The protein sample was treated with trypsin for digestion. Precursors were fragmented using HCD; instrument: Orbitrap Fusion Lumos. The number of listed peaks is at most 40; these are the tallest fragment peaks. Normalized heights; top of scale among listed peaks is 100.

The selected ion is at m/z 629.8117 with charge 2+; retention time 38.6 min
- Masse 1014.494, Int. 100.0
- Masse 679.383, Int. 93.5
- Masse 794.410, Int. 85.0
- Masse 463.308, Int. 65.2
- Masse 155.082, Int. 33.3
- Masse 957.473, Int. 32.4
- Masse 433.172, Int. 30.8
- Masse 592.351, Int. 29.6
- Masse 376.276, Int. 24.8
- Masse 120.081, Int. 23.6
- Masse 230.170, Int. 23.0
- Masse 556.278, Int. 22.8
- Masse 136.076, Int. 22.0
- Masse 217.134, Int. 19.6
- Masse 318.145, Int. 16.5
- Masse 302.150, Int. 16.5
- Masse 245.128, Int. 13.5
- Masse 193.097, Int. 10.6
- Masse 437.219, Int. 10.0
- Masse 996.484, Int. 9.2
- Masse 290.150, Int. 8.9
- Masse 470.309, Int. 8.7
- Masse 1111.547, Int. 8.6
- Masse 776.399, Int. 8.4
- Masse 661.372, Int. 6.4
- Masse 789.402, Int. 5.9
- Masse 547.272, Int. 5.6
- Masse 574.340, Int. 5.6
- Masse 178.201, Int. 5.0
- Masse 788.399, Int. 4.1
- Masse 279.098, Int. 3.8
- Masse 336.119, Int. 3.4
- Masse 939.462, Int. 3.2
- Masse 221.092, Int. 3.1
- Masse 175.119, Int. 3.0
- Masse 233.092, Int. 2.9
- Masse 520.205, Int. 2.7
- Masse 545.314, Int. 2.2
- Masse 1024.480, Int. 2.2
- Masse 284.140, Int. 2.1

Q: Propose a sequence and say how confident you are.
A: FPGYDSESK[TMT6plex]
Probability: 0.99

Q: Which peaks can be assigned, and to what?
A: 120.081 (immonium F); 136.076 (immonium Y); 155.082 (internal PG); 193.097 (internal GY-CO); 217.134 (a2+); 221.092 (internal GY); 230.170 (whole tag); 245.128 (b2+); 279.098 (internal YD); 284.140 (b3-H2O+); 302.150 (b3+); 318.145 (internal PGY); 336.119 (internal GYD); 376.276 (y1+); 433.172 (internal PGYD); 463.308 (y2+); 520.205 (internal PGYDS); 547.272 (y8-H2O++); 556.278 (y8++); 574.340 (y3-H2O+); 592.351 (y3+); 661.372 (y4-H2O+); 679.383 (y4+); 776.399 (y5-H2O+); 794.410 (y5+); 939.462 (y6-H2O+); 957.473 (y6+); 996.484 (y7-H2O+); 1014.494 (y7+); 1111.547 (y8+)

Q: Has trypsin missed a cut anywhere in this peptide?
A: It has none.

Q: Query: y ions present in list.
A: y1, y2, y3, y4, y5, y6, y7 and y8.

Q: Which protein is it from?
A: Large ribosomal subunit protein uL18 (Rpl5, P47962), residues 180 to 188.